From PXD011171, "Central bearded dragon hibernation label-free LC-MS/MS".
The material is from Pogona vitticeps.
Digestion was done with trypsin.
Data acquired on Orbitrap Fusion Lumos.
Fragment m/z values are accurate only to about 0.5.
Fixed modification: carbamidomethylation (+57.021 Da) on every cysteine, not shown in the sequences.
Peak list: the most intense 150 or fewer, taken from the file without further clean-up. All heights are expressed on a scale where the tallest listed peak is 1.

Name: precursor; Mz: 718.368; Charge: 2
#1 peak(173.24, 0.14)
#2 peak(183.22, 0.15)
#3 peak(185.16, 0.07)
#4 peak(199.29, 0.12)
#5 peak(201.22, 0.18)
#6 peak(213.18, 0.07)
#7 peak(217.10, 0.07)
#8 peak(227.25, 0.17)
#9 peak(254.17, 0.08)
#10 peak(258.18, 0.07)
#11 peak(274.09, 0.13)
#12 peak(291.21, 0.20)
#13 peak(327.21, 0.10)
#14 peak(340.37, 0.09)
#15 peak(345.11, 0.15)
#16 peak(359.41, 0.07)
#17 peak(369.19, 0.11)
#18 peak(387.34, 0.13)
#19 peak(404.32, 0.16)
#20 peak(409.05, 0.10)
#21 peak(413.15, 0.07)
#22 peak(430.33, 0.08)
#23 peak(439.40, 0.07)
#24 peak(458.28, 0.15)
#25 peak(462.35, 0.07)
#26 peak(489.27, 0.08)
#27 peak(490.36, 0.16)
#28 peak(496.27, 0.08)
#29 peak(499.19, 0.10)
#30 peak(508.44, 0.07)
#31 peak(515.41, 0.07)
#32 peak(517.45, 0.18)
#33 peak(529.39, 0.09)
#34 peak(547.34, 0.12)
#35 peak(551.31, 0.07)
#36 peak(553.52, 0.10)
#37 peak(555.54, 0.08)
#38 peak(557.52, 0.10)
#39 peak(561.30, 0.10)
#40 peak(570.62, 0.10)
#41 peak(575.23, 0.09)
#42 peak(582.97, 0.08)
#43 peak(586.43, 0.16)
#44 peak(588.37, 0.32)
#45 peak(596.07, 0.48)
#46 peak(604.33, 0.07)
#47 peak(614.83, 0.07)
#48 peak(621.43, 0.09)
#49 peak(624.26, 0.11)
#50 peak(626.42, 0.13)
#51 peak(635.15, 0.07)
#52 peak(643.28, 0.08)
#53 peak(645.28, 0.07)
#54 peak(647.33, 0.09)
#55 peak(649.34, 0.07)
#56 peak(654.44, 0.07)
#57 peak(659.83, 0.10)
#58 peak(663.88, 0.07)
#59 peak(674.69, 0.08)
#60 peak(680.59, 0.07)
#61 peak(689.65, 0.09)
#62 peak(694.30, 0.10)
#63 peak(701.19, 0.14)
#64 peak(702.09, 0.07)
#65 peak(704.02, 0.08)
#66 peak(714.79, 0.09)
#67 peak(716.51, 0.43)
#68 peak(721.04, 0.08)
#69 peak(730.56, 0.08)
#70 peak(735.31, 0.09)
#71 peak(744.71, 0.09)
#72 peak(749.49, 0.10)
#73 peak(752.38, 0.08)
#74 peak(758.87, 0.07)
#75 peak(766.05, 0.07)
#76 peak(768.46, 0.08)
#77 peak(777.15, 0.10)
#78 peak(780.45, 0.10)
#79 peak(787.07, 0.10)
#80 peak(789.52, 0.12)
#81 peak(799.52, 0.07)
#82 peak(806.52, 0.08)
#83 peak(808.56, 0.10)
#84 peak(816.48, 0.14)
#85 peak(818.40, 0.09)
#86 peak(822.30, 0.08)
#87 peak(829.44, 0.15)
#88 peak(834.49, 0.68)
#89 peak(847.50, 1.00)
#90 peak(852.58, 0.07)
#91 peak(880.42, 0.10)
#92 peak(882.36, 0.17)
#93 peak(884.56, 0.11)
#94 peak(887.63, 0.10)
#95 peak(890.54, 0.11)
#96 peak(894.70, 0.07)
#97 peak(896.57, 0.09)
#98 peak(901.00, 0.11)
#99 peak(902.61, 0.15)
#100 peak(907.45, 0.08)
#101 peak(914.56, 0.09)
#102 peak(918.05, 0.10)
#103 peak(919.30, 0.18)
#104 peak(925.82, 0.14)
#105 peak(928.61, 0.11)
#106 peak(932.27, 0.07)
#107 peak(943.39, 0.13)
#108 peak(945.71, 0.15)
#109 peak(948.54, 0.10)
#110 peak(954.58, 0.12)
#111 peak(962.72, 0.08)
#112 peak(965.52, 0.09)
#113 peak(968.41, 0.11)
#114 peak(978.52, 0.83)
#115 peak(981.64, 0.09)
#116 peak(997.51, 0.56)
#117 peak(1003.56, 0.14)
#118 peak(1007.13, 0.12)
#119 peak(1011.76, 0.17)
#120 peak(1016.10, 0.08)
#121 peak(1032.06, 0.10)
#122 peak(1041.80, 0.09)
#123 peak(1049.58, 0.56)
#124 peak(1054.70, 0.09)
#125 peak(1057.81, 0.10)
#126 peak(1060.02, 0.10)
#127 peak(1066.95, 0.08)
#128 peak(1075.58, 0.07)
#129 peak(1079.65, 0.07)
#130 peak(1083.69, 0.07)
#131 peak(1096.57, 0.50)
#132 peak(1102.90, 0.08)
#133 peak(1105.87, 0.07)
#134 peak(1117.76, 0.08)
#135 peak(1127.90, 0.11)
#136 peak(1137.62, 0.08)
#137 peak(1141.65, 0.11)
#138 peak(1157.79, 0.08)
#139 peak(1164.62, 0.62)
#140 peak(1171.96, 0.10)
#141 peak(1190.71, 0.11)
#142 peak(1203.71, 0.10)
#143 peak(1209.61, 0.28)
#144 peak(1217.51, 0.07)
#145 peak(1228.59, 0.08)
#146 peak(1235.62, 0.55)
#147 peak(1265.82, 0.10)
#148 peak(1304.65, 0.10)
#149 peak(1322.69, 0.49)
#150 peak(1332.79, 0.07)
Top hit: LSADAMMQALLGSK (prob. 0.99)
Modified residues: none; Formula: C60H106N16O20S2; Calculated monoisotopic mass: 1434.7211 Da; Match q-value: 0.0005; Observed mass: 1434.721 Da; Order not shown by the fragments: M7-Q8, G12-K14
Fragment assignments:
mz,ion
847.50,y8
978.52,y9
1164.62,y11
1049.58,y10
1235.62,y12
1322.69,y13
588.37,y6
291.21,y3
517.45,y5
201.22,b2
404.32,y4
458.28,b5
183.22,b2-H2O
173.24,a2
387.34,b4 or y4-NH3
369.19,b4-H2O
561.30,a6
1304.65,y13-H2O
582.97,y11++
430.33,a5
254.17,b3-H2O
217.10,y2-NH3